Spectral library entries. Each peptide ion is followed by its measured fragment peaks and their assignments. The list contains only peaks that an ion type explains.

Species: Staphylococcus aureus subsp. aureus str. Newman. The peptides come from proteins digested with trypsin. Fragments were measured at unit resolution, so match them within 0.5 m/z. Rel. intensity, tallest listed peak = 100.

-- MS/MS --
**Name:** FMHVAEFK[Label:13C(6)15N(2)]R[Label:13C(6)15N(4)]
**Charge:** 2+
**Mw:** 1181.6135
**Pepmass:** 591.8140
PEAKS
582.6 / 100.0 p-18^2;
452.8 / 47.7 y7^2;
668.5 / 29.4 y5;
767.5 / 21.5 y6;
416.2 / 13.1 b3;
515.2 / 8.9 b4;
518.4 / 8.7 y8^2;
904.6 / 7.5 y7;
487.3 / 4.7 a4;
398.3 / 4.6 b3-18;
468.3 / 3.9 y3;
185.1 / 2.7 y1;
650.5 / 2.4 y5-18;
1018.7 / 2.2 y8-17;
251.1 / 2.2 a2;
998.6 / 2.1 b8
Probability correct: 0.99

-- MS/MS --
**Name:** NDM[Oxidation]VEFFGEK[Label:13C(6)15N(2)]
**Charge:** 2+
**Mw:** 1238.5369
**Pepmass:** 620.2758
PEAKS
764.4 / 100.0 y6;
863.5 / 84.3 y7;
611.1 / 77.8 p-18^2;
588.2 / 70.8 b5-17;
505.7 / 55.7 y8^2;
635.4 / 52.2 y5;
1010.5 / 37.8 y8;
377.1 / 36.4 b3;
488.3 / 27.8 y4;
476.1 / 25.2 b4;
360.1 / 13.9 b3-17;
899.4 / 13.7 b7;
341.2 / 13.5 y3;
1085.5 / 10.9 b9;
230.0 / 5.1 b2;
1011.6 / 4.6 y8 iso1;
212.2 / 3.8 b2-18
Probability correct: 0.99

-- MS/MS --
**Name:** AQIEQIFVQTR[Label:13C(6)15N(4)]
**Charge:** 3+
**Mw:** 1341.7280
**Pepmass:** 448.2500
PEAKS
513.4 / 100.0 y4;
683.4 / 86.7 b6;
660.4 / 75.2 y5;
330.7 / 58.2 y5^2;
570.4 / 55.2 b5;
414.4 / 54.4 y3;
415.7 / 50.2 b7^2;
572.5 / 29.2 y9^2;
684.4 / 22.6 b6 iso1;
465.5 / 19.8 b8^2;
830.6 / 18.8 b7;
342.2 / 14.2 b6^2;
286.2 / 9.9 y2;
257.1 / 9.0 y4^2;
661.5 / 8.2 y5 iso1;
666.4 / 7.9 b6-17;
571.4 / 7.6 b5 iso1;
831.6 / 4.1 b7 iso1;
200.2 / 3.3 b2;
207.6 / 2.2 y3^2;
185.1 / 2.0 y1
Probability correct: 0.99

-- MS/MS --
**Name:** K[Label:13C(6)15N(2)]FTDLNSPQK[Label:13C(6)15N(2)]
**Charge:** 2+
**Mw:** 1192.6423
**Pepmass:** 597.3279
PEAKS
588.3 / 100.0 p-18^2;
1057.5 / 40.1 y9;
910.5 / 35.6 y8;
809.4 / 16.3 y7;
385.2 / 15.9 b3;
694.4 / 15.8 y6;
482.3 / 13.7 b4-18;
1039.6 / 12.5 b9;
500.4 / 8.4 b4;
380.3 / 7.7 y3;
1058.5 / 5.4 y9 iso1;
1040.6 / 5.4 b9 iso1;
814.5 / 4.0 b7;
284.2 / 3.9 b2;
695.4 / 3.7 y6 iso1;
367.2 / 3.0 b3-18;
796.5 / 2.9 b7-18;
362.3 / 2.8 y3-18;
710.4 / 2.4 b6-17;
1021.5 / 2.3 b9-18;
810.4 / 2.2 y7 iso1
Probability correct: 0.99

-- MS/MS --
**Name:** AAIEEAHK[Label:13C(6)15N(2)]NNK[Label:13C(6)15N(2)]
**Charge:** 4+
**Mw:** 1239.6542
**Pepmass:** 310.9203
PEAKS
366.9 / 100.0 y9^3;
493.3 / 20.9 y8^2;
390.5 / 17.0 y10^3;
293.1 / 13.8 b6^2;
251.0 / 13.5 y2-18;
143.0 / 5.2 b2;
428.8 / 5.1 y7^2;
137.1 / 3.6 y1-18;
115.0 / 3.4 a2;
155.1 / 2.7 y1
Probability correct: 0.99